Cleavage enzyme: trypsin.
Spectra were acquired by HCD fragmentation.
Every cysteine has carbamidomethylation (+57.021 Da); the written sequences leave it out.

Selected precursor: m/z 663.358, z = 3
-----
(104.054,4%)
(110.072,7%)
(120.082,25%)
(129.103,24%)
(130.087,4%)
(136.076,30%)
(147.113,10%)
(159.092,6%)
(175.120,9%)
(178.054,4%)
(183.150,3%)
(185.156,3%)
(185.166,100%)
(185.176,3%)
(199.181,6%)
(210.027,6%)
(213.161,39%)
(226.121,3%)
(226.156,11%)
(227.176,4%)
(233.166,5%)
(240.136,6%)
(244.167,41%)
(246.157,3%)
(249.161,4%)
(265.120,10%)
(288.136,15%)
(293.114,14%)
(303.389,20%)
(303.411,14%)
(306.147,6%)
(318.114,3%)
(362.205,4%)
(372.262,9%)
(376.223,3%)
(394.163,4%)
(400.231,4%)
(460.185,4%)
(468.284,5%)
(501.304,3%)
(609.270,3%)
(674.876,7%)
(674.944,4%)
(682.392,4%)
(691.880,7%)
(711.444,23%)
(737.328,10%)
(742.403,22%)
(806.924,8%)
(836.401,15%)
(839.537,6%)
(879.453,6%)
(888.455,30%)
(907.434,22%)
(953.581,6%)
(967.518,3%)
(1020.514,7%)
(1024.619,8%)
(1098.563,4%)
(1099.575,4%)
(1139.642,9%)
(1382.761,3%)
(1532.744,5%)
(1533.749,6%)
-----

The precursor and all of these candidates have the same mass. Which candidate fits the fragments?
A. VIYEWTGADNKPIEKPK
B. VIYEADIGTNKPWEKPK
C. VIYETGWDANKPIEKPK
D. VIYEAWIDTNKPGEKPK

C, sequence VIYETGWDANKPIEKPK.

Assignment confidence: 99%
Assignments: y1-H2O 129.103, y1-NH3 130.087, immonium Y 136.076, y1 147.113, immonium W 159.092, a2 185.166, b2 213.161, y2-H2O 226.156, y2 244.167, internal YE-CO 265.120, internal YE 293.114, y3 372.262, b3 376.223, internal YET 394.163, internal TGWD 460.185, y8-H2O++ 468.284, y4 501.304, y12++ 691.880, y6 711.444, y13++ 742.403, y14++ 806.924, y7 839.537, y15-H2O++ 879.453, y15++ 888.455, y8 953.581, y9 1024.619, y10 1139.642, y12 1382.761